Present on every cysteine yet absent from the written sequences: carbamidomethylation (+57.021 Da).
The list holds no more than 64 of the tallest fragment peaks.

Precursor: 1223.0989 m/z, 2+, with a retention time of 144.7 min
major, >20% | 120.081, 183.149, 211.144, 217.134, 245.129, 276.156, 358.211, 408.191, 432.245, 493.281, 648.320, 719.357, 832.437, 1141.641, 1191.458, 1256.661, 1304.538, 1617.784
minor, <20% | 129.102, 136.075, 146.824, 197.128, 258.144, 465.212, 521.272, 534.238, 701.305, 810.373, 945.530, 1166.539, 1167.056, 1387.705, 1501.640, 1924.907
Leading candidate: IPFYGSYTEMDPVIIASEGVEK
Match confidence: 99%
Next best: none close
Modified residues: none
Elemental formula: C112H169N23O36S
Calculated monoisotopic mass: 2444.1821 Da
Source protein: Signal recognition particle subunit SRP54 (SRP54, P61011)
Protein positions: 157-178
Ions assigned: Imm-F at 120.081; y1-H2O at 129.102; Imm-Y at 136.075; a2 at 183.149; internal PV at 197.128; b2 at 211.144; internal PF-CO at 217.134; internal PF at 245.129; y2-H2O at 258.144; y2 at 276.156; b3 at 358.211; internal PFY at 408.191; y4 at 432.245; internal PFYG at 465.212; a4 at 493.281; b4 at 521.272; y6 at 648.320; y7 at 719.357; b7-H2O at 810.373; y8 at 832.437; y9 at 945.530; y11 at 1141.641; y21++ at 1166.539; y12 at 1256.661; b11 at 1304.538; y13 at 1387.705; y15 at 1617.784; y18 at 1924.907

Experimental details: This one is from Homo sapiens. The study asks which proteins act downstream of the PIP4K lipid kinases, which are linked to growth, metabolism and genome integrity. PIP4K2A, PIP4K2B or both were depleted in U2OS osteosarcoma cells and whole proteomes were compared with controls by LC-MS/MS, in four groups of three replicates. Sample conditions: strain: U2OS; material: cells. The proteins underwent trypsin digestion. Instrument of acquisition: Q Exactive.